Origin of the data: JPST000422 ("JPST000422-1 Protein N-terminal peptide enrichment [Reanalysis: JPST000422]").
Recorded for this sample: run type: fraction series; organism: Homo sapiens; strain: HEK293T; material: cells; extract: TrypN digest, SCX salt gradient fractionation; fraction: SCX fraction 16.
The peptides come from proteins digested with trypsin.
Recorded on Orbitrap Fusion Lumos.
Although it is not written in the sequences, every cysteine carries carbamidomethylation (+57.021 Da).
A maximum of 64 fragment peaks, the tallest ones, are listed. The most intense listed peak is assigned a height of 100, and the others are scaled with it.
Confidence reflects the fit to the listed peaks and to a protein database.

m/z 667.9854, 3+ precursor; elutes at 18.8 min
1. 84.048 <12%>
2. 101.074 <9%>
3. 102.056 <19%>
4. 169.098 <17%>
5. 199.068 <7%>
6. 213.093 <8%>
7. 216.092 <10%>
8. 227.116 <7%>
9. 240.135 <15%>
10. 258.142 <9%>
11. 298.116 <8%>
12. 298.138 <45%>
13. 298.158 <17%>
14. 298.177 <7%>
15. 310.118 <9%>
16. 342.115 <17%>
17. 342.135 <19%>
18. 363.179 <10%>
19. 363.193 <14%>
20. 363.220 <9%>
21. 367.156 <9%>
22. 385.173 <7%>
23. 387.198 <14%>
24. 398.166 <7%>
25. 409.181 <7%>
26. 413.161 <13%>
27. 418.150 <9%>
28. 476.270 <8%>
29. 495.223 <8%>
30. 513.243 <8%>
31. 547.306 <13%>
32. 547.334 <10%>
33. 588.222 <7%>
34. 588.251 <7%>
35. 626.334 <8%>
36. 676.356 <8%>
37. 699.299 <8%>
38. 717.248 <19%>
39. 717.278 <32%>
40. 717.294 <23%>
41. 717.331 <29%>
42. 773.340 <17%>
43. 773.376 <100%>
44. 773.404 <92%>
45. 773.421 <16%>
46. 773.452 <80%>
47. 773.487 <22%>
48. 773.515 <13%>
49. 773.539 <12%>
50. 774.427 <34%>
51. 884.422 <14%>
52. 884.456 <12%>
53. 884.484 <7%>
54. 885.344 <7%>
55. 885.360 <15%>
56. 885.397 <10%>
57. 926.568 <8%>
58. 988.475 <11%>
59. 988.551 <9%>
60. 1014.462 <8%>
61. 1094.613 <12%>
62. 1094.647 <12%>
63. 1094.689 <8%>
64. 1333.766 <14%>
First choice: VAEQCEPAESQPEALSEK
Confidence in the match: very high, 99%
Mods: only the fixed ones
Chemical formula: C82H132N22O34S
Backbone bonds with an ion: 9 of 17
Neutral mass: 2000.934 Da
Fragment matches: 101.074 = immonium Q, 102.056 = immonium E, 258.142 = y(2)-H2O, 298.138 = internal EPA, 363.193 = y(3), 385.173 = internal PAES, 387.198 = y(7)++, 476.270 = y(4), 547.306 = y(5), 588.251 = b(5), 676.356 = y(6), 699.299 = b(6)-H2O, 717.294 = b(6), 773.404 = y(7), 884.422 = y(8)-NH3, 885.360 = b(8), 988.475 = y(9)